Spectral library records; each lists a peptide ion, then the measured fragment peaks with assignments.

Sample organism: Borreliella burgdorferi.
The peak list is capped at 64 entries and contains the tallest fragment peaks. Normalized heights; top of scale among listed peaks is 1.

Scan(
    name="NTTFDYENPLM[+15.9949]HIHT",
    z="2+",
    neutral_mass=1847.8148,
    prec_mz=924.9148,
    mz_array=[110.071, 120.081, 129.102, 136.076, 171.077, 178.209, 188.103, 198.088, 200.140, 216.098, 221.129, 227.103, 228.135, 239.114, 242.187, 249.124, 251.151, 257.125, 260.197, 281.125, 282.109, 299.136, 317.146, 327.203, 340.187, 364.151, 440.288, 446.204, 453.272, 468.283, 486.293, 507.268, 537.341, 544.325, 561.232, 579.243, 581.368, 590.306, 599.378, 608.324, 654.304, 666.384, 698.446, 722.367, 745.381, 779.468, 800.443, 811.530, 864.441, 881.394, 914.487, 978.485, 1025.514, 1043.530, 1107.528, 1206.592, 1270.590, 1321.618, 1385.618, 1386.621, 1468.686, 1532.680, 1533.687, 1570.731],
    intensity_array=[0.03, 0.02, 0.02, 0.02, 0.02, 0.02, 0.05, 0.02, 0.06, 0.13, 0.02, 0.05, 0.18, 0.02, 0.02, 0.02, 0.02, 0.06, 0.10, 0.03, 0.02, 0.08, 0.02, 0.44, 0.14, 0.04, 0.12, 0.02, 0.02, 0.04, 1.00, 0.04, 0.03, 0.02, 0.02, 0.02, 0.03, 0.02, 0.24, 0.03, 0.03, 0.07, 0.09, 0.02, 0.02, 0.04, 0.06, 0.02, 0.09, 0.02, 0.04, 0.05, 0.02, 0.02, 0.03, 0.03, 0.04, 0.04, 0.04, 0.04, 0.04, 0.02, 0.03, 0.02],
    ion=["imm(H)", "imm(F)", "", "imm(Y)", "", "", "a2", "b2-18", "", "b2", "", "", "", "y2-18", "", "", "", "y2", "", "", "", "b3-18", "b3", "", "", "int TFD", "", "b4-18", "", "", "", "y4", "", "", "b5-18", "b5", "", "y5-64", "", "int PLM[+15.9949]HI", "y5", "", "", "", "int PLM[+15.9949]HIH", "", "y7-64", "", "y7", "", "y8-64", "y8", "", "y9-64", "y9", "y10-64", "y10", "y11-64", "y11", "y11 13C", "y12-64", "y12", "y12 13C", ""]
)
Posterior probability: 0.99